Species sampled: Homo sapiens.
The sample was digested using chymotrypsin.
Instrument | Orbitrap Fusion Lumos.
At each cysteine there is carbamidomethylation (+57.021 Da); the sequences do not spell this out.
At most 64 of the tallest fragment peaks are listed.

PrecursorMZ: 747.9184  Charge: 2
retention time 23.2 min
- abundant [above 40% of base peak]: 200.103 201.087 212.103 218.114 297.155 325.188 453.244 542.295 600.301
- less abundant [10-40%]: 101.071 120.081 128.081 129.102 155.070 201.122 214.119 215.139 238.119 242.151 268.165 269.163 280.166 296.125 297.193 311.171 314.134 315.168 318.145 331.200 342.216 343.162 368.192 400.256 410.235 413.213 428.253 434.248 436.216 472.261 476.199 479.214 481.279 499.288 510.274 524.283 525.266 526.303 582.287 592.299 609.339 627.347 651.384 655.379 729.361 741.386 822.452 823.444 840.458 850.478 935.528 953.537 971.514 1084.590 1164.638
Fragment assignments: imm(Q) at 101.071 | y2-H2O at 200.103 | y2-NH3 at 201.087 | int. VT at 201.122 | int. PN at 212.103 | b3 at 214.119 | int. TI at 215.139 | y2 at 218.114 | int. IQ at 242.151 | b4-H2O at 297.155 | b4 at 315.168 | int. LPN at 325.188 | y3 at 331.200 | a5 at 400.256 | b5 at 428.253 | int. PNIQ at 453.244 | b6-H2O at 481.279 | b6 at 499.288 | y5-NH3 at 525.266 | y5 at 542.295 | b7-H2O at 609.339 | b7 at 627.347 | y6 at 655.379 | b9 at 741.386 | b10-H2O at 822.452 | b10 at 840.458 | b11-H2O at 935.528 | b11 at 953.537 | b13 at 1164.638
Candidate: GGVTIAQGGVLPNIQA - 99%
Formula: C65H111N19O21; Monoisotopic mass: 1493.8202 Da; Precursor error: +1.4 ppm; Matched intensity: 65%; Bond coverage: 10 of 15; Observed mass: 1493.822 Da; Specificity: one end was not made by the enzyme